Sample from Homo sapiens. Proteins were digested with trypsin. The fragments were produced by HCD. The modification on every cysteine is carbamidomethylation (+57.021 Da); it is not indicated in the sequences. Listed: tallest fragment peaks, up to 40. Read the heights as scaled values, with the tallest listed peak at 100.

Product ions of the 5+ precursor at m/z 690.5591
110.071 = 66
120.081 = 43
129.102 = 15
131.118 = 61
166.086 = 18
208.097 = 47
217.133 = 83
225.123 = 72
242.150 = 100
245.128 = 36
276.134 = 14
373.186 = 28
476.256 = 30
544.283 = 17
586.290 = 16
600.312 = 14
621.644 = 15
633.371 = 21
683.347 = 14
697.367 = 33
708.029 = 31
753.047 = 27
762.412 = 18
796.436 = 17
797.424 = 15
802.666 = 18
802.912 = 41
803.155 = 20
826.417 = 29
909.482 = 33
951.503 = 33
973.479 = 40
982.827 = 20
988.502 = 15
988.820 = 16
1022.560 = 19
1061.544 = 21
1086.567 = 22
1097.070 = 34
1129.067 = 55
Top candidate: IQPFQNLTLHPASSSLHYSLQLFEGM[+15.9949]KAFK 90%
Modified residues: oxidation on M26
Calculated mass: 3447.7649 Da
Error: -1.7 ppm
Protein: Branched-chain-amino-acid aminotransferase, mitochondrial (BCAT2, O15382)
Location: 80-109
Protein's organism: Homo sapiens
Neutral mass: 3447.759 Da
Residues the ladder does not order: I1-Q2, P3-F4, Q5-H10, P11-S19, L20-Q21, G25-K30
Fragment matches:
110.071 = 66 [imm. H]
120.081 = 43 [imm. F]
129.102 = 15 [y1-H2O]
131.118 = 61 [unassigned]
166.086 = 18 [unassigned]
208.097 = 47 [unassigned]
217.133 = 83 [PF-CO internal]
225.123 = 72 [b2-NH3]
242.150 = 100 [b2]
245.128 = 36 [PF internal]
276.134 = 14 [FQ internal]
373.186 = 28 [QPF internal]
476.256 = 30 [unassigned]
544.283 = 17 [unassigned]
586.290 = 16 [unassigned]
600.312 = 14 [PFQNL internal]
621.644 = 15 [unassigned]
633.371 = 21 [y6-CH4SO]
683.347 = 14 [unassigned]
697.367 = 33 [y6]
708.029 = 31 [b19+++]
753.047 = 27 [y20+++]
762.412 = 18 [y7-CH4SO]
796.436 = 17 [unassigned]
797.424 = 15 [unassigned]
802.666 = 18 [unassigned]
802.912 = 41 [b15-NH3++]
803.155 = 20 [unassigned]
826.417 = 29 [y7]
909.482 = 33 [y8-CH4SO]
951.503 = 33 [unassigned]
973.479 = 40 [y8]
982.827 = 20 [unassigned]
988.502 = 15 [y26+++]
988.820 = 16 [unassigned]
1022.560 = 19 [y9-CH4SO]
1061.544 = 21 [b19++]
1086.567 = 22 [y9]
1097.070 = 34 [y20-CH4SO++]
1129.067 = 55 [y20++]